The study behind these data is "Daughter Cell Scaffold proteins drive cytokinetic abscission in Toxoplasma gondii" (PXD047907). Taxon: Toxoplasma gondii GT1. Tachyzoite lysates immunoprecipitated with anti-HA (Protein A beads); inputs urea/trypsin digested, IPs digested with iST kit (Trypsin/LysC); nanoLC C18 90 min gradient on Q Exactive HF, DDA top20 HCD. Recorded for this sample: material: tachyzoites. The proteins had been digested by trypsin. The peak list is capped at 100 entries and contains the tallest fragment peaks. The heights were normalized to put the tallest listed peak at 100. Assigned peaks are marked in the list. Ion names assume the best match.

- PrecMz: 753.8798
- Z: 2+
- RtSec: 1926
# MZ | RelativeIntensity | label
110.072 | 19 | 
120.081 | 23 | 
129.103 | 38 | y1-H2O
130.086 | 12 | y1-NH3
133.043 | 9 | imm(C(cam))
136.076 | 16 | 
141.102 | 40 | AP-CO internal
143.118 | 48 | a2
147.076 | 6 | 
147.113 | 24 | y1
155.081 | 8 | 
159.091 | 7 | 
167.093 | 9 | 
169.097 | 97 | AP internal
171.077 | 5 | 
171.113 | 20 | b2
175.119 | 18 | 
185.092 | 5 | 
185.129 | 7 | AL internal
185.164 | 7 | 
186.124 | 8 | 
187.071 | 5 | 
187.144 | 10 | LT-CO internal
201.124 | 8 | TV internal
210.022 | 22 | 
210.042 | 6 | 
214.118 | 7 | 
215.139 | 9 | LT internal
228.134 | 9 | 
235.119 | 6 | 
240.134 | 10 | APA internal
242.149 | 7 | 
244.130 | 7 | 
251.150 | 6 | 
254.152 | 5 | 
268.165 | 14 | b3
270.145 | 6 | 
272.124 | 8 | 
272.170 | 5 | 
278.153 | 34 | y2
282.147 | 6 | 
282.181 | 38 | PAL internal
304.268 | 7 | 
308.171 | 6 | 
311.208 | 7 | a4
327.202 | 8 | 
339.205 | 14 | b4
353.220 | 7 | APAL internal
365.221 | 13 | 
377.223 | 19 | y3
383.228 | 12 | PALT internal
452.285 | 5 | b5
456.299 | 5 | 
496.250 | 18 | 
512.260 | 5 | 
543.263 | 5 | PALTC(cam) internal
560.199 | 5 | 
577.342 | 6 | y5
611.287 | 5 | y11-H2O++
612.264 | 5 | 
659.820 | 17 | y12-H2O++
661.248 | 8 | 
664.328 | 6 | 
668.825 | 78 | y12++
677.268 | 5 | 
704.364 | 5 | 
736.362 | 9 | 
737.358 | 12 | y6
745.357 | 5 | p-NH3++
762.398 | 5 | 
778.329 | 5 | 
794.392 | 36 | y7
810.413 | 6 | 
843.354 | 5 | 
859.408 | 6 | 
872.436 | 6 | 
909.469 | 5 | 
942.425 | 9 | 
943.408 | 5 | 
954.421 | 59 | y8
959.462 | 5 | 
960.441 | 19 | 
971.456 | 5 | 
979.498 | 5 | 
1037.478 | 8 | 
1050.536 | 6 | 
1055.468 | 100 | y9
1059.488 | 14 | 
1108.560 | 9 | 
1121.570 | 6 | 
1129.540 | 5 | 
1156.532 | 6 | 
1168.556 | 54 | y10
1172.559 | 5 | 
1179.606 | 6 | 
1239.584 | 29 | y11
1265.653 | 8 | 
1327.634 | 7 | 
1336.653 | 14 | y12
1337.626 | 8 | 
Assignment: VAPALTC(cam)GC(cam)TVVMK (prob. 99%)
Elemental formula: C63H111N17O19S3
Monoisotopic mass: 1505.7404 Da
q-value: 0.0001
Protein's organism: Toxoplasma gondii
Neutral mass: 1505.745 Da
Stretches of unproven order: V1-A2, T10-V11